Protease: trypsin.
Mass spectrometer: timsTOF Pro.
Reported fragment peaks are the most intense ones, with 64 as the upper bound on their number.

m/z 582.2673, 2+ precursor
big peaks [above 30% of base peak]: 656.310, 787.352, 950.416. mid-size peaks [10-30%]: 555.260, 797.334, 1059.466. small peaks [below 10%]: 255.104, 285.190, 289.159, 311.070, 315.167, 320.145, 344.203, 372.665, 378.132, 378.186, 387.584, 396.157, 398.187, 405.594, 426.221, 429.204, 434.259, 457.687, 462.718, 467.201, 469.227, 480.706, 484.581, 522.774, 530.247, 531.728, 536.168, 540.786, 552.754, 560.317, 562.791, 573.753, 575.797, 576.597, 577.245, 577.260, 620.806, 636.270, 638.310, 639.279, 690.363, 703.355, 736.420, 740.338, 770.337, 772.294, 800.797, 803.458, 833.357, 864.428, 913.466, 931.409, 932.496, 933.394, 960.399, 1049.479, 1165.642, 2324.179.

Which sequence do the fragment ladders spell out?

At charge 2+, a precursor m/z of 582.2673 gives a neutral mass of 1162.520 Da.

Start at 19.018 (water plus a proton) and follow the y series from the C-terminus:
y2 289.159: +270.141 = a gap, perhaps N + R
y3 426.221: +137.062 = H
y4 555.260: +129.039 = E
y5 656.310: +101.050 = T
y6 787.352: +131.042 = M
y7 950.416: +163.064 = Y
y8 1049.479: +99.063 = V
MH+ - last y ion: 114.05 = N

Sequence with mass gaps: NVYMTEH[270.141].

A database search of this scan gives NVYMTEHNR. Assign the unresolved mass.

270.141: NR, 270.144 by calculation
Total: 1162.519 Da calculated, 1162.520 Da from the precursor.

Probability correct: 99%
Fragment assignments: y2 at 289.159 | y5-NH3 2+ at 320.145 | int YMT at 396.157 | y3 at 426.221 | y7-NH3 2+ at 467.201 | y4 at 555.260 | prec-NH3 2+ at 573.753 | y5-H2O at 638.310 | y5-NH3 at 639.279 | y5 at 656.310 | y6-NH3 at 770.337 | y6 at 787.352 | y7-NH3 at 933.394 | y7 at 950.416 | y8 at 1049.479